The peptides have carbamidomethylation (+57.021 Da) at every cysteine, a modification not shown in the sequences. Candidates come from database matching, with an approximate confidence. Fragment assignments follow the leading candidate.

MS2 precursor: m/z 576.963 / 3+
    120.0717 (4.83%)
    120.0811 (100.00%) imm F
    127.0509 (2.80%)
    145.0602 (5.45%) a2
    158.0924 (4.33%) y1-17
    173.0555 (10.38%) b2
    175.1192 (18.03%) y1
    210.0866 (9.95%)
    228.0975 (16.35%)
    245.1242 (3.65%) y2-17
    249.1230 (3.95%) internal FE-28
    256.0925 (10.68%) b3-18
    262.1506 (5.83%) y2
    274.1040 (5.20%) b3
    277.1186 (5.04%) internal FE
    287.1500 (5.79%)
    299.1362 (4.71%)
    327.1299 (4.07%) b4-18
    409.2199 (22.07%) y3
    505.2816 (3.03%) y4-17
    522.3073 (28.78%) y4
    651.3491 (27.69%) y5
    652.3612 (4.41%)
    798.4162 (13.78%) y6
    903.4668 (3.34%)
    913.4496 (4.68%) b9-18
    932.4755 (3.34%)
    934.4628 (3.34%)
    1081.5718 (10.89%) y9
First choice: DGTAFRPSVFELFSR
Match confidence: 99%
Molecular formula: C79H117N21O23
Calculated mass: 1727.8631 Da
Matched intensity: 83%

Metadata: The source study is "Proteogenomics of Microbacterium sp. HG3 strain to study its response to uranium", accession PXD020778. The biological source of the sample is Microbacterium sp. Sample conditions: strain: HG3. The peptides result from digestion with trypsin. Spectra from Q Exactive HF.